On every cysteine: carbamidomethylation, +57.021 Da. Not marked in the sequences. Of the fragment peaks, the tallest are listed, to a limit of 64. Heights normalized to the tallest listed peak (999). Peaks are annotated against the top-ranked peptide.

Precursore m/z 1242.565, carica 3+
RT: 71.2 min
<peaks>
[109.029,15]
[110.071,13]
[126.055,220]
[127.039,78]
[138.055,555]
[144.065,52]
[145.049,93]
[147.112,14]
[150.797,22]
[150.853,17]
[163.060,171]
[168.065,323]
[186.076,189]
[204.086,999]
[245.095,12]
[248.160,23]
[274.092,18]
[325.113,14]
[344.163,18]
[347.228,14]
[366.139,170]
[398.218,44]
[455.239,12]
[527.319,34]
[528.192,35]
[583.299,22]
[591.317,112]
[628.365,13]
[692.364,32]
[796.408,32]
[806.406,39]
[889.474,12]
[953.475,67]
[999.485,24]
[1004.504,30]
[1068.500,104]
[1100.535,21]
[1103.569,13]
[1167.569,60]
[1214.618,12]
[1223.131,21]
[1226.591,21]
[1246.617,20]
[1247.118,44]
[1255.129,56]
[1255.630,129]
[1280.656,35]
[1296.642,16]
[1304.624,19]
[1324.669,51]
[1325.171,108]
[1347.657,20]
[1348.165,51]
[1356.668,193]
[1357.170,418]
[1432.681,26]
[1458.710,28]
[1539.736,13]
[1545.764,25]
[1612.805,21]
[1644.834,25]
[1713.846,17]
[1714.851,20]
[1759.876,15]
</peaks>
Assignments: Imm-H 110.071, ox HexNAc fragment 138.055, ox HexNAc fragment 144.065, y_1 147.112, ox HexNAc-2H2O 168.065, ox HexNAc-H2O 186.076, ox HexNAc 204.086, int PM[+15.9949] 245.095, y_2 248.160, int PM[+15.9949]V 344.163, y_3 347.228, ox HexHexNAc 366.139, b_3 398.218, b_4 455.239, y_5-CH4SO 527.319, ox Hex2HexNAc 528.192, b_6 583.299, y_5 591.317, y_6-CH4SO 628.365, y_6 692.364, b_8 796.408, y_7 806.406, y_8-CH4SO 889.474, y_8 953.475, y_9-CH4SO 1004.504, y_9 1068.500, y_10-CH4SO 1103.569, y_10 1167.569, Y0^2 1255.129, Y0^2 iso1 1255.630, y_11 1280.656, b_13-H2O 1324.669, Y1^2 1356.668, Y1^2 iso1 1357.170, y_14 1612.805, y_15 1713.846, y_15 iso1 1714.851
Best hit: FIHGGAN[+1216.4229]VTGFQLVDFNTPM[+15.9949]VTK 90%
PTMs: an N-glycan of composition HexNAc2Hex5 on N7 and oxidation on M20 | Elemental formula: C160H249N31O68S | Calculated monoisotopic mass: 3724.6700 Da | Intensity explained: 78% | Bonds covered: 15 of 22

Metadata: The analysed material came from Sus scrofa domesticus. Recorded for this sample: material: cerebellar synaptosome AMPA receptor complexes; treatment: GluA4 nanobody (Nb74) pull-down. Peptides were generated by digestion with trypsin. Fragmentation by HCD; spectra measured on Q Exactive Plus.